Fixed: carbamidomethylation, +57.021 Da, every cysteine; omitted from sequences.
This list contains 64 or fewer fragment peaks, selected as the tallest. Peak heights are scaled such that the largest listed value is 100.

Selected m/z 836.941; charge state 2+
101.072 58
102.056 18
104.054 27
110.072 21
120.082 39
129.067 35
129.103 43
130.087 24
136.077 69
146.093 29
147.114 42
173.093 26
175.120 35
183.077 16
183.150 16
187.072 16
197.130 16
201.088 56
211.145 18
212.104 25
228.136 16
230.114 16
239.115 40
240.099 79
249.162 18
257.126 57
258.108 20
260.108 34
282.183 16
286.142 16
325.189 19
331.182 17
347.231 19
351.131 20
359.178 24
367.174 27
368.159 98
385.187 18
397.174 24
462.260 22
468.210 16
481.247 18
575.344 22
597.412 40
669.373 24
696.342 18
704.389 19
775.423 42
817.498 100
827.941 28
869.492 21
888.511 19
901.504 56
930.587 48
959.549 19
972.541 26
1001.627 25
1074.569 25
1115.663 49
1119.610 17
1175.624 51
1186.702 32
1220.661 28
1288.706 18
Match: QQQITDAIAELDTVK
Assignment confidence: probable, 90%
Calculated monoisotopic mass: 1671.8679 Da | Matched intensity: 41% | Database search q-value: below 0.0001 | Protein: coproporphyrinogen oxidase (HEM13, Q59MR4) | Protein positions: 26-40 | Organism: Candida albicans | Observed mass: 1671.867 Da
Peaks accounted for:
101.072,a1
102.056,imm. E
129.103,y1-H2O
130.087,y1-NH3
147.114,y1
239.115,b2-H2O
240.099,b2-NH3
257.126,b2
347.231,y3
367.174,b3-H2O
368.159,b3-NH3
385.187,b3
462.260,y4
481.247,b4-NH3
575.344,y5
696.342,b6-H2O
704.389,y6
775.423,y7
827.941,precursor-H2O^2
888.511,y8
959.549,y9
1074.569,y10
1175.624,y11
1288.706,y12

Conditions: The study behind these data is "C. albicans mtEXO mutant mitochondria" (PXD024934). Organism: Candida albicans. Experimental condition: material: isolated mitochondria; extract: FASP trypsin digest. The enzyme used for digestion was trypsin. Mass spectrometer LTQ Orbitrap Elite, fragmentation HCD.